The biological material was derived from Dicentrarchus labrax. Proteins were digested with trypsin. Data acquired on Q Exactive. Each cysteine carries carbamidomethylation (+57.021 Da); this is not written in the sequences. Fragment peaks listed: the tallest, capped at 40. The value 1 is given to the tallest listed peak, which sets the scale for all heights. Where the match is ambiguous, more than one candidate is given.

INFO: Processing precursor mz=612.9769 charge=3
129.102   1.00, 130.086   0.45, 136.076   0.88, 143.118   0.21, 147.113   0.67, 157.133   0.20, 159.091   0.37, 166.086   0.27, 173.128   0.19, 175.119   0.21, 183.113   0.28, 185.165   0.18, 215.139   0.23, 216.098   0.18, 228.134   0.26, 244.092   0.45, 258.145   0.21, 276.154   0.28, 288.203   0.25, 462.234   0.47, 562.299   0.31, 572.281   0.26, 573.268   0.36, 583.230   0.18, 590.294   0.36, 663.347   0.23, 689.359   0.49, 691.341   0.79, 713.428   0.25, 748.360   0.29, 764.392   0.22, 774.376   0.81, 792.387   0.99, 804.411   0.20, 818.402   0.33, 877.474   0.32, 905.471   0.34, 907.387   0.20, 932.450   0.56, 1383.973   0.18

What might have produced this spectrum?
1. IREYETLNEVQWEK	99%

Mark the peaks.
129.102 y1-H2O+, 792.387 b6+, 136.076 Imm-Y, 774.376 b6-H2O+, 691.341 b5+, 147.113 y1+, 932.450 y7+, 689.359 y5+, 462.234 y3+, 244.092 internal NE, 130.086 y1-NH3+, 159.091 Imm-W, 573.268 y4-NH3+, 590.294 y4+, 905.471 b7+, 818.402 y6+, 877.474 a7+, 562.299 b4+, 276.154 y2+, 228.134 internal LN, 572.281 y4-H2O+, 663.347 a5+, 215.139 internal TL, 764.392 a6+, 258.145 y2-H2O+, 216.098 internal NE-CO

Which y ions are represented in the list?
y1, y2, y3, y4, y5, y6 and y7.